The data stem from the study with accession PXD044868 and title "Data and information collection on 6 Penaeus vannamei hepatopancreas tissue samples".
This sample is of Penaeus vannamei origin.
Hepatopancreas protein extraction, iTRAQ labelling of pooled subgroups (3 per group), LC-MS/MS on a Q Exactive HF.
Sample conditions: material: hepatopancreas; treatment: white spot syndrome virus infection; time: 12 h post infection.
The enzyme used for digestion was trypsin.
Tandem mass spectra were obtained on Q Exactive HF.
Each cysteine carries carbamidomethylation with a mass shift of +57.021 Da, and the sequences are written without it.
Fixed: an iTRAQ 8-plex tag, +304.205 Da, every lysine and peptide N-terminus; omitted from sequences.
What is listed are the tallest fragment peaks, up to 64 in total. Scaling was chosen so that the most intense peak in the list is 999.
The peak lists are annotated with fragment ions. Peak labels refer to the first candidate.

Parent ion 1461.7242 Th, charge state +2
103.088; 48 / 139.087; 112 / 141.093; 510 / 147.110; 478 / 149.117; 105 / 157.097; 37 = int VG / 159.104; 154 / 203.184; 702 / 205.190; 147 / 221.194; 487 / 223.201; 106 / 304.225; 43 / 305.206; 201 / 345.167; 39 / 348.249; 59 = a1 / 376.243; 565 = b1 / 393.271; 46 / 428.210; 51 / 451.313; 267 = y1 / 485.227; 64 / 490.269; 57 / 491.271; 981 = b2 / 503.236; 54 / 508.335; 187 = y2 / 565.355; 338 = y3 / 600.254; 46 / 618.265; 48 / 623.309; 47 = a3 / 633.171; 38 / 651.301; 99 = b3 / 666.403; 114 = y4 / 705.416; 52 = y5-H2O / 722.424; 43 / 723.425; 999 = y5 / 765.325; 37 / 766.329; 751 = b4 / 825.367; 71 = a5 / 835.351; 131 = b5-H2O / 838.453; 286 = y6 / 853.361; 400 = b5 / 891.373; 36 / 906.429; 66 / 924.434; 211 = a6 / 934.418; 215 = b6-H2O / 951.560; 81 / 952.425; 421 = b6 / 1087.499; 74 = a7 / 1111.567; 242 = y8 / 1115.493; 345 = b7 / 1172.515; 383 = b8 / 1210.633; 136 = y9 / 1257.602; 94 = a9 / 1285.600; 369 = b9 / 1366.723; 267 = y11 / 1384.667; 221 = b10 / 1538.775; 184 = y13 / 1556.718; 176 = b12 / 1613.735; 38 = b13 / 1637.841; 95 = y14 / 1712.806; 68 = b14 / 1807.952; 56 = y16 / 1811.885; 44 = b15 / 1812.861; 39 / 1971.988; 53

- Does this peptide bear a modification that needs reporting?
  The answer is no.

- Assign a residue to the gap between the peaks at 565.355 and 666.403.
  Difference 101.048, in line with threonine (T) (residue mass 101.048).

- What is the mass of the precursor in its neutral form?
  2921.434 Da, obtained as 2 × (m/z − 1.00728).

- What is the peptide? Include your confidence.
  ADCDSVYGIVGDGVVCIDGTGGK, confident

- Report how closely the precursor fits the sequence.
  Compared with the calculated m/z (1461.7253), the error amounts to -0.7 ppm.

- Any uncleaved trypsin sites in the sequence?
  No.